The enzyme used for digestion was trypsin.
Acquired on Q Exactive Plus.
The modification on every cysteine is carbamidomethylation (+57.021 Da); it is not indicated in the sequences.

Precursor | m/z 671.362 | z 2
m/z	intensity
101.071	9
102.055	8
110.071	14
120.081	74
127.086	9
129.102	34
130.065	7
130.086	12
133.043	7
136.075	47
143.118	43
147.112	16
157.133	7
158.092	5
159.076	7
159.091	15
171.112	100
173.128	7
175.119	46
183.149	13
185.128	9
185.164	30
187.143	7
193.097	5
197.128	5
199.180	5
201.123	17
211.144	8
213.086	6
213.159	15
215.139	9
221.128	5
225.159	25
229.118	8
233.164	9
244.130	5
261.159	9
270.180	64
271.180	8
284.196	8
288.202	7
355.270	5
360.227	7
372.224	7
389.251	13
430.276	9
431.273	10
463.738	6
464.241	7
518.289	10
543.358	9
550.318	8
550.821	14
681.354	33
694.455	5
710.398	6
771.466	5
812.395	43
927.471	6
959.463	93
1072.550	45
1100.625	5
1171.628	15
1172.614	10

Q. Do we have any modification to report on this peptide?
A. No, none.

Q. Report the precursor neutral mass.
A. Neutral mass = 2 × (m/z − 1.00728) = 1340.709 Da.

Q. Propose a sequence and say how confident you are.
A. VAVIFMYETLR (prob. 0.90)

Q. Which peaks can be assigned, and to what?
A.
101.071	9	n/a
102.055	8	E immonium
110.071	14	n/a
120.081	74	F immonium
127.086	9	n/a
129.102	34	n/a
130.065	7	n/a
130.086	12	n/a
133.043	7	n/a
136.075	47	Y immonium
143.118	43	a2
147.112	16	n/a
157.133	7	n/a
158.092	5	y1-NH3
159.076	7	n/a
159.091	15	n/a
171.112	100	b2
173.128	7	n/a
175.119	46	y1
183.149	13	n/a
185.128	9	n/a
185.164	30	internal-VI-CO
187.143	7	internal-TL-CO
193.097	5	n/a
197.128	5	internal-TL-H2O
199.180	5	n/a
201.123	17	n/a
211.144	8	n/a
213.086	6	n/a
213.159	15	internal-VI
215.139	9	internal-TL
221.128	5	n/a
225.159	25	n/a
229.118	8	n/a
233.164	9	internal-IF-CO
244.130	5	n/a
261.159	9	internal-IF
270.180	64	b3
271.180	8	y2-NH3
284.196	8	internal-AVI
288.202	7	y2
355.270	5	n/a
360.227	7	internal-VIF
372.224	7	y3-NH3
389.251	13	y3
430.276	9	n/a
431.273	10	n/a
463.738	6	n/a
464.241	7	n/a
518.289	10	y4
543.358	9	n/a
550.318	8	n/a
550.821	14	n/a
681.354	33	y5
694.455	5	n/a
710.398	6	n/a
771.466	5	n/a
812.395	43	y6
927.471	6	n/a
959.463	93	y7
1072.550	45	y8
1100.625	5	n/a
1171.628	15	n/a
1172.614	10	n/a